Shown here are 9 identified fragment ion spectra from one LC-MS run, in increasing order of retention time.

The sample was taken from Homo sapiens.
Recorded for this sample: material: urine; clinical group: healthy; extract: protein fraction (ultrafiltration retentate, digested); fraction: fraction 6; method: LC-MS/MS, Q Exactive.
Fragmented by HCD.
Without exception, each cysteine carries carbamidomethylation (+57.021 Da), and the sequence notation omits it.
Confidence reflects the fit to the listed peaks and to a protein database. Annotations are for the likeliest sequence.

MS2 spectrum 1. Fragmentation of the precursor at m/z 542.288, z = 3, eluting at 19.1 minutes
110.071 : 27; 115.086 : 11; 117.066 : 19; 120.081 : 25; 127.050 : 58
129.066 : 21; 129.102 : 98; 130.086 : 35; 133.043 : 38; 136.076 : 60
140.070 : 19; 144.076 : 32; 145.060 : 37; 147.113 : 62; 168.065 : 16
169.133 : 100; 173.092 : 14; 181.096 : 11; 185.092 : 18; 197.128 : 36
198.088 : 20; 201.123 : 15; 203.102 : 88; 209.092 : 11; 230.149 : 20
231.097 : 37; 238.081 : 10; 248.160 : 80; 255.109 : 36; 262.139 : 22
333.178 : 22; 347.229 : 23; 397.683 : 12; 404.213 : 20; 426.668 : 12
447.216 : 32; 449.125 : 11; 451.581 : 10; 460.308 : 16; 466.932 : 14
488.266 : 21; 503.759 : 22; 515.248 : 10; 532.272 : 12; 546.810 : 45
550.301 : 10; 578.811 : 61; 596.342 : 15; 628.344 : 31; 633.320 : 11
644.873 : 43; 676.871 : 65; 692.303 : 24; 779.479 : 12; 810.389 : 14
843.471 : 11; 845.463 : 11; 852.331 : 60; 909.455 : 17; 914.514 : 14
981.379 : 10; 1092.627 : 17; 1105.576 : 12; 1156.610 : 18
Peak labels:
| m/z | ion |
|---|---|
| 147.11 | y1 +K |
| 248.16 | y2 +T |
| 347.23 | y3 +V |
| 460.31 | y4 +L |
| 843.47 | y7 +HM(+15.99)V |
| 914.51 | y8 +A |
| 550.30 | y10++ +GQ |
| 1156.61 | y11 +G |
| 578.81 | y11++ |
| 628.34 | y12++ +V |
| 676.87 | y13++ +P |
| 451.58 | y13+++ |
| 145.06 | b2 +GS |
| 129.10 | y1-H2O |
| 130.09 | y1-NH3 |
| 230.15 | y2-H2O |
| 779.48 | y7-CH4SO |
| 546.81 | y11-CH4SO++ |
| 596.34 | y12-CH4SO++ |
| 644.87 | y13-CH4SO++ |
| 127.05 | b2-H2O |
| 255.11 | b3-H2O |
| 117.07 | a2 |
| 110.07 | H immonium |
Peptide candidates: {"GSQPVGGQAHM(+15.99)VLVTK": 0.99}
Chemical formula: C69H117N21O22S; Calculated monoisotopic mass: 1623.8403 Da; Intensity explained: 47%; Bonds covered: 11 of 15; Residues whose order the peaks leave open: G1-S2, G7-Q8, H10-V12

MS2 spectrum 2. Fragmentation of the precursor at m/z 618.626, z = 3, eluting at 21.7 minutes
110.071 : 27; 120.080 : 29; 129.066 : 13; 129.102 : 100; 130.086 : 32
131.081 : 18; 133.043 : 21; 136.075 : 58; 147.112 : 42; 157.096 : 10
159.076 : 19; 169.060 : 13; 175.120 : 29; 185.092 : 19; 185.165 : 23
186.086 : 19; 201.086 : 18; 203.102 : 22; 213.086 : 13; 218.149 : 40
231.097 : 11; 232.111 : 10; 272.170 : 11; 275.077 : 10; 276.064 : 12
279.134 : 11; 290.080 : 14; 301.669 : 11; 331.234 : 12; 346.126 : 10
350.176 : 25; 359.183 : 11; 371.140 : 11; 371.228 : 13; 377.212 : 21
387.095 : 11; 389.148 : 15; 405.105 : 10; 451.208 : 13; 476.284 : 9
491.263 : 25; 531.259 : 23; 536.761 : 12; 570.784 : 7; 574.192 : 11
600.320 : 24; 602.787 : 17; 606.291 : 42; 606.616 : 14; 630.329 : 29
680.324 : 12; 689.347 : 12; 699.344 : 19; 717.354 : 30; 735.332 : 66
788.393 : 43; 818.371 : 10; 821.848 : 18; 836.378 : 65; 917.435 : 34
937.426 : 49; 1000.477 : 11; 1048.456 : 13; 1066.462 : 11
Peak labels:
| m/z | ion |
|---|---|
| 147.11 | y1 +K |
| 218.15 | y2 +A |
| 331.23 | y3 +I |
| 491.26 | y4 +C |
| 606.29 | y5 +D |
| 735.33 | y6 +E |
| 836.38 | y7 +T |
| 937.43 | y8 +T |
| 1066.46 | y9 +E |
| 371.23 | b3 +KIE |
| 531.26 | b4 +C |
| 630.33 | b5 +V |
| 717.35 | b6 +S |
| 359.18 | b6++ |
| 788.39 | b7 +A |
| 917.44 | b8 +E |
| 129.10 | y1-H2O |
| 130.09 | y1-NH3 |
| 818.37 | y7-H2O |
| 1048.46 | y9-H2O |
| 699.34 | b6-H2O |
| 350.18 | b6-H2O++ |
| 1000.48 | b9-H2O |
| 131.08 | int. SA-CO |
| 159.08 | int. SA |
| 185.09 | int. TT-H2O |
| 201.09 | int. AE |
| 203.10 | int. TT |
| 213.09 | int. ET-H2O |
| 231.10 | int. ET |
| 276.06 | int. DC |
| 290.08 | int. EC |
| 346.13 | int. TED |
| 371.14 | int. ECV-H2O |
| 387.10 | int. EDC-H2O |
| 389.15 | int. ECV |
| 405.11 | int. EDC |
| 133.04 | C(cam) immonium |
Peptide candidates: {"KIECVSAETTEDCIAK": 0.99}
Chemical formula: C75H128N20O30S2; Calculated monoisotopic mass: 1852.8547 Da; Intensity explained: 69%; Bonds covered: 13 of 15; Residues whose order the peaks leave open: K1-E3

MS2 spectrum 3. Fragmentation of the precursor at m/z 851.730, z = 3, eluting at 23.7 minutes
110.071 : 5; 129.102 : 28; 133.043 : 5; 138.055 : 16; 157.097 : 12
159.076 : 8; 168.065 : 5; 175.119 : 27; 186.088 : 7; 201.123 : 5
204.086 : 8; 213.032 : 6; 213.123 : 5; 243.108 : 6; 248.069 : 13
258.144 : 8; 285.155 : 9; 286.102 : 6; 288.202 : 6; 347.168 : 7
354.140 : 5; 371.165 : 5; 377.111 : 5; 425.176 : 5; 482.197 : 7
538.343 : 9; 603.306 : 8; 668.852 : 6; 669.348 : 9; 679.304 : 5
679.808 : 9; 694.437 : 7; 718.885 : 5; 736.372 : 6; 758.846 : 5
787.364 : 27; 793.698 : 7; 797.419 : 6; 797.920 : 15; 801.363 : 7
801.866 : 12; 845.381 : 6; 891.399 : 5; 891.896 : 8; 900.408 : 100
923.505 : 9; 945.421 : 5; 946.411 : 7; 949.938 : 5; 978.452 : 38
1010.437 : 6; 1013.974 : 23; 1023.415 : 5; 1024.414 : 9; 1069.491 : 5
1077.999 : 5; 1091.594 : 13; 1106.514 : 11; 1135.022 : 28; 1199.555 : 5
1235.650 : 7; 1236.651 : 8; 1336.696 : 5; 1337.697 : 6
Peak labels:
| m/z | ion |
|---|---|
| 175.12 | y1 +R |
| 347.17 | y3 +GD |
| 758.85 | y13++ |
| 787.36 | y14++ +G |
| 900.41 | y16++ +PE |
| 949.94 | y17++ +V |
| 978.45 | y18++ +G |
| 1013.97 | y19++ +A |
| 1078.00 | y20++ +Q |
| 1106.51 | y21++ +G |
| 1135.02 | y22++ +G |
| 157.10 | b2 +GV |
| 285.16 | b3 +Q |
| 891.40 | y16-H2O++ |
| 891.90 | y16-NH3++ |
| 1069.49 | y20-NH3++ |
| 736.37 | b9-H2O |
| 129.10 | a2 |
| 186.09 | int. QG |
| 243.11 | int. QGG |
| 371.17 | int. QGGQ |
| 133.04 | C(cam) immonium |
Peptide candidates: {"GVQGGQAGVPEGPGFCPQRTPEGDR": 0.90}
Chemical formula: C106H165N35O37S; Calculated monoisotopic mass: 2552.1826 Da; Intensity explained: 55%; Bonds covered: 12 of 24; Residues whose order the peaks leave open: G1-V2, P10-E11, P13-E22, G23-D24

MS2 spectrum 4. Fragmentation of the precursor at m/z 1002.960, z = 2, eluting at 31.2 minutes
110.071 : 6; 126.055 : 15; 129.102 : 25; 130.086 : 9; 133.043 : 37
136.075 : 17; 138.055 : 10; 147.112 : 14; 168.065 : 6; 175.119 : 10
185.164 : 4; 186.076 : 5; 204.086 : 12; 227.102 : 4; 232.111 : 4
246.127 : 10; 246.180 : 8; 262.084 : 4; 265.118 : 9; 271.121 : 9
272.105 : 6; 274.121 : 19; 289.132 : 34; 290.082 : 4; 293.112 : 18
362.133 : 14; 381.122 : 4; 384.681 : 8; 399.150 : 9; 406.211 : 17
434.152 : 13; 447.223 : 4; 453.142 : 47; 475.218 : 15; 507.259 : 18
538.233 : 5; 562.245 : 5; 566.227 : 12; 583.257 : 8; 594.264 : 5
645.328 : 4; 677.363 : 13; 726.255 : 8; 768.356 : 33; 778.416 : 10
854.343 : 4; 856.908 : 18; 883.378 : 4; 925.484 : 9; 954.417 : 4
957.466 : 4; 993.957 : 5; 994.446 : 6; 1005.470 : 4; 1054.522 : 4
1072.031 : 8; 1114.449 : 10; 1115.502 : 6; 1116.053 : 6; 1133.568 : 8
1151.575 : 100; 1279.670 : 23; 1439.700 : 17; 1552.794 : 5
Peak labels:
| m/z | ion |
|---|---|
| 147.11 | y1 +K |
| 246.18 | y2 +V |
| 406.21 | y3 +C |
| 507.26 | y4 +T |
| 677.36 | y6 +GL |
| 778.42 | y7 +T |
| 925.48 | y8 +F |
| 1054.52 | y9 +E |
| 1151.58 | y10 +P |
| 1279.67 | y11 +K |
| 1439.70 | y12 +C |
| 1552.79 | y13 +L |
| 856.91 | y14++ +C |
| 293.11 | b2 +YE |
| 453.14 | b3 +C |
| 566.23 | b4 +L |
| 726.26 | b5 +C |
| 129.10 | y1-H2O |
| 130.09 | y1-NH3 |
| 1133.57 | y10-H2O |
| 265.12 | a2 |
| 538.23 | a4 |
| 993.96 | parent-H2O++ |
| 994.45 | parent-NH3++ |
| 227.10 | int. PE |
| 246.13 | int. CL-CO |
| 262.08 | int. TC |
| 274.12 | int. CL |
| 289.13 | int. CK |
| 290.08 | int. EC |
| 434.15 | int. CLC |
| 475.22 | int. PEFT |
| 562.25 | int. CLCK |
| 133.04 | C(cam) immonium |
| 136.08 | Y immonium |
Peptide candidates: {"YECLCKPEFTGLTCVK": 0.90}
Chemical formula: C87H137N21O27S3; Calculated monoisotopic mass: 2003.9155 Da; Intensity explained: 71%; Bonds covered: 13 of 15; Residues whose order the peaks leave open: Y1-E2, G11-L12

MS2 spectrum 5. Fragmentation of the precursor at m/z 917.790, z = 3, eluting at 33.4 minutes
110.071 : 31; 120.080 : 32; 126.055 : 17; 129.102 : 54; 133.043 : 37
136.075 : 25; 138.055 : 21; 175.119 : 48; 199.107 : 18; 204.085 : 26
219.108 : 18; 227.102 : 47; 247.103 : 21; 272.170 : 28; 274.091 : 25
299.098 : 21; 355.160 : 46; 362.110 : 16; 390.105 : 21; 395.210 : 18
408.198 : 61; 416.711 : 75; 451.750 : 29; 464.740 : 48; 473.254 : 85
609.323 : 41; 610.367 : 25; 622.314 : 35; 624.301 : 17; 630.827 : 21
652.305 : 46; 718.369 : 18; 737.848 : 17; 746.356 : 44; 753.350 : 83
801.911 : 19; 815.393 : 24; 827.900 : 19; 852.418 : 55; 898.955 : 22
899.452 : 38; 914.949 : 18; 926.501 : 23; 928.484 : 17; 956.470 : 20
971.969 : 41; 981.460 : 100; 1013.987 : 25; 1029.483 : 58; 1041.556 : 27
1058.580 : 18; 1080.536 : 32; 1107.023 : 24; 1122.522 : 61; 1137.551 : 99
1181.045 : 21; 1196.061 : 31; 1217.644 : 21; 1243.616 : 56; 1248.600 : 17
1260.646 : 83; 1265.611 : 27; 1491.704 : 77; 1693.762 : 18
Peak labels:
| m/z | ion |
|---|---|
| 175.12 | y1 +R |
| 652.31 | y5 |
| 753.35 | y6 +T |
| 852.42 | y7 +V |
| 981.46 | y8 +E |
| 1080.54 | y9 +V |
| 1137.55 | y10 +G |
| 1265.61 | y11 +Q |
| 1491.70 | y13 +PE |
| 746.36 | y13++ |
| 1693.76 | y15 +SD |
| 718.37 | b6 |
| 416.71 | b7++ +N |
| 473.25 | b8++ +L |
| 1058.58 | b9 +L |
| 1260.65 | b11 +SD |
| 630.83 | b11++ |
| 624.30 | y11-H2O++ |
| 737.85 | y13-NH3++ |
| 815.39 | b7-NH3 |
| 408.20 | b7-NH3++ |
| 464.74 | b8-NH3++ |
| 1041.56 | b9-NH3 |
| 1243.62 | b11-NH3 |
| 622.31 | b11-NH3++ |
| 827.90 | b15-NH3++ |
| 199.11 | int. PE-CO |
| 227.10 | int. PE |
| 355.16 | int. PEQ |
| 110.07 | H immonium |
| 136.08 | Y immonium |
Peptide candidates: {"(+43.01)-HRQGPVNLLSDPEQGVEVTGQYER": 0.99}
Chemical formula: C116H183N37O41; Calculated monoisotopic mass: 2750.3372 Da; Intensity explained: 61%; Bonds covered: 13 of 23; Residues whose order the peaks leave open: H1-V6, S10-D11, P12-E13, G20-E23

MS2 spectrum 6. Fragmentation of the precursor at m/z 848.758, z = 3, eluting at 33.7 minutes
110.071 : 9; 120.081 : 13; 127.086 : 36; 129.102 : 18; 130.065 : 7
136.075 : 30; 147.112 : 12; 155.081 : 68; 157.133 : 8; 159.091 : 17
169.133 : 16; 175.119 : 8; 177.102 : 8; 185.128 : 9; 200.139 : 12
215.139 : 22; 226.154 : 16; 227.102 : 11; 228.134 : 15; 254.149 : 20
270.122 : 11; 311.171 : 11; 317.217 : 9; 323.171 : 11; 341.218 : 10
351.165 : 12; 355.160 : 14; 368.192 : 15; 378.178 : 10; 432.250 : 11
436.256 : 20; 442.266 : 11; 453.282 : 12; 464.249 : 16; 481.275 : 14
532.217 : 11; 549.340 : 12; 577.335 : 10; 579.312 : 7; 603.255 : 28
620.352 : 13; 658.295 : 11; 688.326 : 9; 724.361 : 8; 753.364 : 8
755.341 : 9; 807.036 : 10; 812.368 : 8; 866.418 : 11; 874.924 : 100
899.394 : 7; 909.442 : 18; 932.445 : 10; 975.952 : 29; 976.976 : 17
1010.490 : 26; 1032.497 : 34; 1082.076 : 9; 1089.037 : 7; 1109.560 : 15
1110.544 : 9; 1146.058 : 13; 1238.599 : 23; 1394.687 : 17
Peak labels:
| m/z | ion |
|---|---|
| 147.11 | y1 +K |
| 724.36 | y5 |
| 909.44 | y7 +GQ |
| 1010.49 | y8 +T |
| 1109.56 | y9 +V |
| 1238.60 | y10 +E |
| 1394.69 | y12 +GV |
| 874.92 | y15++ +PEQ |
| 932.45 | y16++ +D |
| 975.95 | y17++ +S |
| 1032.50 | y18++ +L |
| 1089.04 | y19++ +L |
| 1146.06 | y20++ +N |
| 155.08 | b2 +GP |
| 254.15 | b3 +V |
| 368.19 | b4 +N |
| 481.28 | b5 +L |
| 129.10 | y1-H2O |
| 753.36 | y13-NH3++ |
| 866.42 | y15-NH3++ |
| 351.17 | b4-NH3 |
| 464.25 | b5-NH3 |
| 577.34 | b6-NH3 |
| 127.09 | a2 |
| 226.15 | a3 |
| 453.28 | a5 |
| 200.14 | int. NL-CO |
| 227.10 | int. PE |
| 228.13 | int. NL |
| 311.17 | int. PVN |
| 341.22 | int. NLL |
| 355.16 | int. PEQ |
| 136.08 | Y immonium |
Peptide candidates: {"GPVNLLSDPEQGVEVTGQYEREK": 0.99}
Chemical formula: C109H174N30O40; Calculated monoisotopic mass: 2543.2504 Da; Intensity explained: 65%; Bonds covered: 14 of 22; Residues whose order the peaks leave open: G1-P2, P9-Q11, G12-V13, G17-Q18, Y19-E22

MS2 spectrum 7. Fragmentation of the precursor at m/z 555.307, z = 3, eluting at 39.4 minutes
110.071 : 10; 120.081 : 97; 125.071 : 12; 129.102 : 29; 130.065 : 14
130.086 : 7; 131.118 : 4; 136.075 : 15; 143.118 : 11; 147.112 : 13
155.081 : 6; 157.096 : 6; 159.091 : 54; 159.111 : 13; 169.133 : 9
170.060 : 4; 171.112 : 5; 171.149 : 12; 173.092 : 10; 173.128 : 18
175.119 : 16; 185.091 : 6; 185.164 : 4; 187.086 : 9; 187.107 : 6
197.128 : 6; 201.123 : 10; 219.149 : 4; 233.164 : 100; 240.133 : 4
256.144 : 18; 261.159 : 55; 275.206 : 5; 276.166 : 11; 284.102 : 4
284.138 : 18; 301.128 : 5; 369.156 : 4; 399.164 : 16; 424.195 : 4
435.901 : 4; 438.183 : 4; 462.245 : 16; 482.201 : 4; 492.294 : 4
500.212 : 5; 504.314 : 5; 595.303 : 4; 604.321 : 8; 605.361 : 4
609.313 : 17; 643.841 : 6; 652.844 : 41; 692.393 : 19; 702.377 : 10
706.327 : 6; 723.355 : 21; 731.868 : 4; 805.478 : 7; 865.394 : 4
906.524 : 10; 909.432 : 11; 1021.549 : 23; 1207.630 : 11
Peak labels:
| m/z | ion |
|---|---|
| 147.11 | y1 +K |
| 275.21 | y2 +K |
| 504.31 | y4 +TQ |
| 605.36 | y5 +T |
| 692.39 | y6 +S |
| 805.48 | y7 +L |
| 906.52 | y8 +T |
| 1021.55 | y9 +D |
| 1207.63 | y10 +W |
| 604.32 | y10++ |
| 652.84 | y11++ +P |
| 702.38 | y12++ +V |
| 261.16 | b2 +FI |
| 129.10 | y1-H2O |
| 130.09 | y1-NH3 |
| 643.84 | y11-H2O++ |
| 233.16 | a2 |
| 169.13 | int. VP-CO |
| 173.13 | int. LS-CO |
| 197.13 | int. VP |
| 201.12 | int. LS |
| 256.14 | int. PW-CO |
| 284.14 | int. PW |
| 399.16 | int. PWD |
| 500.21 | int. PWDT |
| 120.08 | F immonium |
| 159.09 | W immonium |
Peptide candidates: {"FIVPWDTLSTTQKK": 0.99}
Chemical formula: C78H122N18O22; Calculated monoisotopic mass: 1662.8981 Da; Intensity explained: 67%; Bonds covered: 11 of 13; Residues whose order the peaks leave open: F1-I2, T11-Q12

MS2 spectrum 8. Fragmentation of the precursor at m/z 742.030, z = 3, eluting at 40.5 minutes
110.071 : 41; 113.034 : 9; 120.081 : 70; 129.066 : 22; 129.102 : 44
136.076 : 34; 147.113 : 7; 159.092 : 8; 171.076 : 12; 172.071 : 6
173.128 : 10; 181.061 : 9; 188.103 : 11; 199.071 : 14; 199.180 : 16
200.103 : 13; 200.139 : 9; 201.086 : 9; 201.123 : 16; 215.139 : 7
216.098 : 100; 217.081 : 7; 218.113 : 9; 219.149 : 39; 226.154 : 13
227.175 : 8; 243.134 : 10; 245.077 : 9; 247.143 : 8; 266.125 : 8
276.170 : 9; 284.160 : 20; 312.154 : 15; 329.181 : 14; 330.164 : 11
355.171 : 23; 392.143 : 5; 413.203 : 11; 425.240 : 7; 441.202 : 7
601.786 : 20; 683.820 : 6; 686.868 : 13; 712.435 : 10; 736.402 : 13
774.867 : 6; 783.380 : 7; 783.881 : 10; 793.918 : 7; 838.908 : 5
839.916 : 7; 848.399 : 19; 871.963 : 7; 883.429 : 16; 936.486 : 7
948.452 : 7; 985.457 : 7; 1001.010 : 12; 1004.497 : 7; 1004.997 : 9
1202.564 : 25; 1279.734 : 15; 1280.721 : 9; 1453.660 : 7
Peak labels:
| m/z | ion |
|---|---|
| 218.11 | y2 +QA |
| 355.17 | y3 +H |
| 1202.56 | y10 |
| 601.79 | y10++ |
| 783.38 | y13++ +LSY |
| 839.92 | y14++ +I |
| 883.43 | y15++ +S |
| 1004.50 | y17++ +LE |
| 216.10 | b2 +TN |
| 329.18 | b3 +L |
| 200.10 | y2-H2O |
| 201.09 | y2-NH3 |
| 774.87 | y13-NH3++ |
| 199.07 | b2-NH3 |
| 312.15 | b3-NH3 |
| 441.20 | b4-NH3 |
| 188.10 | a2 |
| 173.13 | int. SI-CO |
| 199.18 | int. IL-CO |
| 201.12 | int. SI |
| 215.14 | int. LE-CO |
| 217.08 | int. ES |
| 226.15 | int. PK |
| 227.18 | int. IL |
| 243.13 | int. LE |
| 266.13 | int. HQ |
| 330.16 | int. LES |
| 110.07 | H immonium |
| 120.08 | F immonium |
| 136.08 | Y immonium |
| 783.88 | y13++ 13C |
| 1005.00 | y17++ 13C |
Peptide candidates: {"TNLESILSYPKDFTCVHQA at M+1": 0.90}
Chemical formula: C98H151N25O32S; Calculated monoisotopic mass: 2222.0678 Da; Intensity explained: 60%; Bonds covered: 8 of 18; Residues whose order the peaks leave open: T1-N2, L7-Y9, P10-V16, Q18-A19

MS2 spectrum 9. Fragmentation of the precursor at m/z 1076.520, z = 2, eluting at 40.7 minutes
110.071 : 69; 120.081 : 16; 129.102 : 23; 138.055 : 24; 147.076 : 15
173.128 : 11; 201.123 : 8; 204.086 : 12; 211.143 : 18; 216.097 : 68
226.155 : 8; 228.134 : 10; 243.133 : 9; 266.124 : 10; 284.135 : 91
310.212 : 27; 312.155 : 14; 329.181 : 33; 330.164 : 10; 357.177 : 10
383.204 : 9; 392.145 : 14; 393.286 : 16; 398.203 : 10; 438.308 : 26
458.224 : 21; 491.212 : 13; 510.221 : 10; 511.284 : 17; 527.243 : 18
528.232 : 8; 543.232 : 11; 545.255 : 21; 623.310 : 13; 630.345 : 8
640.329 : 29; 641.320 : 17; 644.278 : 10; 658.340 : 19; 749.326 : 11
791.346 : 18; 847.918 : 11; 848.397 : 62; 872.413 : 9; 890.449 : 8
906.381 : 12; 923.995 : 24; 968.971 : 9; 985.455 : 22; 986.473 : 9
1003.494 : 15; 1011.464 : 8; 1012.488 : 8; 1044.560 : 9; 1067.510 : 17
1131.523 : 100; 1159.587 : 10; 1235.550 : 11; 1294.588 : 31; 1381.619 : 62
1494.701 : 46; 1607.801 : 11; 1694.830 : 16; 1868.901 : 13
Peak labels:
| m/z | ion |
|---|---|
| 147.08 | y1 +Q |
| 284.14 | y2 +H |
| 383.20 | y3 +V |
| 543.23 | y4 +C |
| 644.28 | y5 +T |
| 791.35 | y6 +F |
| 906.38 | y7 +D |
| 1131.52 | y9 +PK |
| 1294.59 | y10 +Y |
| 1381.62 | y11 +S |
| 1494.70 | y12 +L |
| 1607.80 | y13 +I |
| 1694.83 | y14 +S |
| 847.92 | y14++ |
| 968.97 | y16++ +LE |
| 216.10 | b2 +TN |
| 329.18 | b3 +L |
| 458.22 | b4 +E |
| 545.26 | b5 +S |
| 658.34 | b6 +I |
| 1868.90 | b16 |
| 1003.49 | b17++ +H |
| 266.12 | y2-H2O |
| 312.16 | b3-NH3 |
| 527.24 | b5-H2O |
| 528.23 | b5-NH3 |
| 640.33 | b6-H2O |
| 641.32 | b6-NH3 |
| 630.35 | a6 |
| 1067.51 | parent-H2O++ |
| 173.13 | int. SI-CO |
| 201.12 | int. SI |
| 226.16 | int. PK |
| 228.13 | int. NL |
| 243.13 | int. LE |
| 330.16 | int. LES |
| 357.18 | int. NLE |
| 749.33 | int. PKDFTC |
| 110.07 | H immonium |
| 120.08 | F immonium |
Peptide candidates: {"TNLESILSYPKDFTCVHQ": 0.99}
Chemical formula: C95H146N24O31S; Calculated monoisotopic mass: 2151.0307 Da; Intensity explained: 70%; Bonds covered: 15 of 17; Residues whose order the peaks leave open: T1-N2, P10-K11